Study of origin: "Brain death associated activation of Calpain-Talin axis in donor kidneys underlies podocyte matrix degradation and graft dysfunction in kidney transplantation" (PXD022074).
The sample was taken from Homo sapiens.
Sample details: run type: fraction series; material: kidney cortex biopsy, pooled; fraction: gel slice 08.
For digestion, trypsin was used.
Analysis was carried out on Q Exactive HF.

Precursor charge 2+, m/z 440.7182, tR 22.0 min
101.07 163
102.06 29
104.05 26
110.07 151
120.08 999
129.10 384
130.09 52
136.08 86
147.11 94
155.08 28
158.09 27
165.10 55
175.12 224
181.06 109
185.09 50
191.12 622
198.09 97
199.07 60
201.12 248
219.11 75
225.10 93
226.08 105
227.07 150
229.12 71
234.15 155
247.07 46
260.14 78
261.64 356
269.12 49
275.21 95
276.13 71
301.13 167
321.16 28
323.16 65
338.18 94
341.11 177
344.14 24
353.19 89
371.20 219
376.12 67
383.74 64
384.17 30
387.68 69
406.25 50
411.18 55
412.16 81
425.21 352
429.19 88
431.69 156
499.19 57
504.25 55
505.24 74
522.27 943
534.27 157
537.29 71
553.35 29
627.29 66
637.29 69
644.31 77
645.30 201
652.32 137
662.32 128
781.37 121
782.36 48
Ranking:
1. VEDMMKK, probability 90%
2. AFQYHSK, probability 5%
Precursor mass error: +2.8 ppm
Share of listed intensity explained: 16%
Protein: Elongation factor 2 (EEF2, P13639)
Protein positions: 253-259
Organism: Homo sapiens
Residues whose order the peaks leave open: none
Fragment ions (first sequence): 129.10 [y1-H2O], 201.12 [a2], 652.32 [y5], 781.37 [y6], 275.21 [y2], 147.11 [y1], 537.29 [y4], 229.12 [b2], 130.09 [y1-NH3], 406.25 [y3], 102.06 [immonium E], 104.05 [immonium M], 344.14 [b3]